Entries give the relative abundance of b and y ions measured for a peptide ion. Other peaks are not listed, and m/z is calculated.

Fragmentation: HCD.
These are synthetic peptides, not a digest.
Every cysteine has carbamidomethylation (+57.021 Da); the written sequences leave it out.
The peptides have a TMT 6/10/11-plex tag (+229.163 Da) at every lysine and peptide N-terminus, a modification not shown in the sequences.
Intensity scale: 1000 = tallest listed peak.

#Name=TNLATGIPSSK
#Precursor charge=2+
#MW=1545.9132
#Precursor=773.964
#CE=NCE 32
331.218; 120 (b1) | 376.276; 100 (y1) | 445.261; 170 (b2) | 463.308; 70 (y2) | 550.340; 30 (y3) | 558.345; 210 (b3) |
629.382; 250 (b4) | 647.393; 1000 (y4) | 730.430; 140 (b5) | 760.477; 60 (y5) | 787.451; 350 (b6) | 817.498; 140 (y6) |
900.535; 420 (b7) | 918.546; 170 (y7) | 989.583; 130 (y8) | 1084.620; 20 (b9) | 1102.667; 30 (y9) | 1171.652; 10 (b10) |
1216.710; 50 (y10)

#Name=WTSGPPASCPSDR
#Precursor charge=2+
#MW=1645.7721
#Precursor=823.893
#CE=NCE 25
175.119; 1000 (y1) | 416.250; 590 (b1) | 474.231; 160 (y4) | 517.297; 330 (b2) | 604.329; 270 (b3) | 634.261; 50 (y5) |
661.351; 460 (b4) | 721.293; 60 (y6) | 758.403; 80 (b5) | 889.383; 50 (y8) | 926.493; 120 (b7) | 986.436; 240 (y9) |
1013.525; 70 (b8) | 1043.458; 220 (y10) | 1130.490; 210 (y11) | 1173.556; 250 (b9) | 1231.537; 340 (y12) | 1472.668; 210 (b12)

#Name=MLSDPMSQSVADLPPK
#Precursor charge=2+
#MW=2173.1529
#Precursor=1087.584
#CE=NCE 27
361.211; 60 (b1) | 376.276; 120 (y1) | 473.328; 80 (y2) | 474.295; 60 (b2) | 561.327; 60 (b3) | 570.381; 1000 (y3) |
676.354; 720 (b4) | 683.465; 400 (y4) | 798.492; 60 (y5) | 869.529; 90 (y6) | 904.447; 50 (b6) | 968.598; 30 (y7) |
991.479; 30 (b7) | 1055.630; 70 (y8) | 1119.538; 40 (b8) | 1183.688; 10 (y9) | 1206.570; 30 (b9) | 1270.720; 10 (y10) |
1305.638; 40 (b10) | 1376.675; 30 (b11) | 1491.702; 140 (b12) | 1498.814; 110 (y12) | 1604.786; 130 (b13)